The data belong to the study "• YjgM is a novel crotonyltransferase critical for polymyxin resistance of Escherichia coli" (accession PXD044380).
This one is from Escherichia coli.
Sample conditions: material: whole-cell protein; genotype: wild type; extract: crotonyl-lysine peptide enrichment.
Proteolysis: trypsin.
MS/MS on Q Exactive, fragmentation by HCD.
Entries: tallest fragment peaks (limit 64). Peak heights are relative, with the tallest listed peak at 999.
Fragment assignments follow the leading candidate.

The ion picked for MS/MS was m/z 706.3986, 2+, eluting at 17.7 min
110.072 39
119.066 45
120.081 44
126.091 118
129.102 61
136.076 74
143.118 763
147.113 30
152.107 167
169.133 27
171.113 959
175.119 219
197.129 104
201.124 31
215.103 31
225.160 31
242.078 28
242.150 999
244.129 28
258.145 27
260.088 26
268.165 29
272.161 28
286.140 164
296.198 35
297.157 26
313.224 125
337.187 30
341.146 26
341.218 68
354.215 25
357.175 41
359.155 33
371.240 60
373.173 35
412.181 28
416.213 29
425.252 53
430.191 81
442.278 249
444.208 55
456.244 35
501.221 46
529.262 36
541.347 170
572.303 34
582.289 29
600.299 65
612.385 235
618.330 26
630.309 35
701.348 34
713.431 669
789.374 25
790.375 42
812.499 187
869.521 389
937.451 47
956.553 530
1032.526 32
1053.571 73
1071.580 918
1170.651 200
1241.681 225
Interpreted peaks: y1 at 175.119; y2 at 371.240; y3 at 442.278; y4 at 541.347; y5 at 612.385; y6 at 713.431; y7 at 812.499; y8 at 869.521; y9 at 956.553; y10 at 1071.580; y11 at 1170.651; y12 at 1241.681; b2 at 171.113; b3 at 242.150; b4 at 341.218; b5 at 456.244; b7 at 600.299; y2-NH3 at 354.215; y3-NH3 at 425.252; y10-H2O at 1053.571; b7-H2O at 582.289; a2 at 143.118; a4 at 313.224; a7 at 572.303; int. VT at 201.124; int. VD at 215.103; int. DSG-H2O at 242.078; int. SGV at 244.129; int. GVT at 258.145; int. DSG at 260.088; int. AK(+68.03) at 268.165; int. VTA at 272.161; int. AVD at 286.140; int. VDSG at 359.155; int. AVDS at 373.173
Putative peptide: AVAVDSGVTAVAK(+68.03)R [99%]
Formula: C61H106N18O20 | Calculated monoisotopic mass: 1410.7831 Da | Mass error: -0.3 ppm | Backbone bonds with an ion: 12 of 13 | Organism: Escherichia coli | Measured neutral mass: 1410.783 Da | Order taken from the database: A1-V2